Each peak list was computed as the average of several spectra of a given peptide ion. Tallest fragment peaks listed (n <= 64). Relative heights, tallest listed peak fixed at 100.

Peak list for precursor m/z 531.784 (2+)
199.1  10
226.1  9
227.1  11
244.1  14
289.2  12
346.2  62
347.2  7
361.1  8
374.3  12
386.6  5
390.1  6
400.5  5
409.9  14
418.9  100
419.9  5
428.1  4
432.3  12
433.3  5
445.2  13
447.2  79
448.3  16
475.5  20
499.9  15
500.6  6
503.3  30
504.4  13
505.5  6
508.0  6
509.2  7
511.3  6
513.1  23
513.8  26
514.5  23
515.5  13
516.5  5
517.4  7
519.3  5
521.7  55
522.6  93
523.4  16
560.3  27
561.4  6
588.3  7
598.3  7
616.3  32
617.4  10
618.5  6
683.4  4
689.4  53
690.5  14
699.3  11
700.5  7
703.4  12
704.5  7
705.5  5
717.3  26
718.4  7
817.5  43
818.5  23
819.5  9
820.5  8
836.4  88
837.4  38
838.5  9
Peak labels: 289.2 y_3 +GGR, 447.2 y_5 +TG, 560.3 y_6 +L, 689.4 y_7 +E, 836.4 y_8 +M(+15.99), 418.9 y_8++, 475.5 y_9++ +I, 227.1 b_2 +LI, 374.3 b_3 +M(+15.99), 503.3 b_4 +E, 616.3 b_5 +L, 717.3 b_6 +T, 598.3 b_5-H2O, 699.3 b_6-H2O, 199.1 a_2, 588.3 a_5, 346.2 y_4 or a_3, 522.6 parent-H2O++, 448.3 y_5 isotope, 504.4 b_4 isotope, 561.4 y_6 isotope, 617.4 b_5 isotope, 690.5 y_7 isotope, 718.4 b_6 isotope, 837.4 y_8 isotope
Plausible peptides:
1. LIM(+15.99)ELTGGGR (very strong, 99%)
Intensity explained: 63%; Bond coverage: 7 of 9; Order not shown by the fragments: G8-R10

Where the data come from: Sample origin: Rattus norvegicus. Fragmentation by CID. Expect fragment mass errors of up to 0.5 m/z.